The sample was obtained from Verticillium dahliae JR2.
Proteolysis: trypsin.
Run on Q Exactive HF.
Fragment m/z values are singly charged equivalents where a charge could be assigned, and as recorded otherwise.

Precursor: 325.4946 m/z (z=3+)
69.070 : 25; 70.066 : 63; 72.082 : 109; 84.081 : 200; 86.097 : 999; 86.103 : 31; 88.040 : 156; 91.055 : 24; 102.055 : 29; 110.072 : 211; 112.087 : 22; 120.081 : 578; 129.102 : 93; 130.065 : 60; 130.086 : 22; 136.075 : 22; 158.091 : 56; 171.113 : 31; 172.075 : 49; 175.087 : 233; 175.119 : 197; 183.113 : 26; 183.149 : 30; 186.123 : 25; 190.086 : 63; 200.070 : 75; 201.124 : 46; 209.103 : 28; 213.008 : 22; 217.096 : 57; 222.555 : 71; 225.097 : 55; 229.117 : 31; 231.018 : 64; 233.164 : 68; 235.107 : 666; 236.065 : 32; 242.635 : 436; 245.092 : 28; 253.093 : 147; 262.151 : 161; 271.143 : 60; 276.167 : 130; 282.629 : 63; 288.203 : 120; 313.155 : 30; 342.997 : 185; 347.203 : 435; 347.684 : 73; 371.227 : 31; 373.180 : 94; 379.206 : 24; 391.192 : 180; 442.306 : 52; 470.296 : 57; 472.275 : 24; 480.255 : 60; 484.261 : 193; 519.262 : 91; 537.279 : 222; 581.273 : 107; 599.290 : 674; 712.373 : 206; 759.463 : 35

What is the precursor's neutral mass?
The m/z less the proton mass (1.00728), all multiplied by 3, is 973.462 Da.

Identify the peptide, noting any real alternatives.
DFIDHATR
Match probability: 99%

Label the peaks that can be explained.
86.097: imm(L/I); 599.290: y5; 235.107: a2; 120.081: imm(F); 242.635: y4²⁺; 347.203: y3; 110.072: imm(H); 712.373: y6; 175.119: y1; 484.261: y4; 88.040: a1; 253.093: internal DH; 276.167: y2; 581.273: y5-H2O; 347.684: y6-H2O²⁺; 158.091: y1-NH3; 225.097: internal DH-CO; 201.124: internal ID-CO; 229.117: internal ID; 209.103: internal HA; 245.092: b2-H2O; 112.087: imm(R-NH3)

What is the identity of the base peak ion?
The peak at m/z 86.097 is imm(L/I): the immonium ion of leucine or isoleucine.

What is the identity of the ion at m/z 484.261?
m/z 484.261 = y4; the last 4 residues (HATR), charge 1+.

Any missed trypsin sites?
Zero.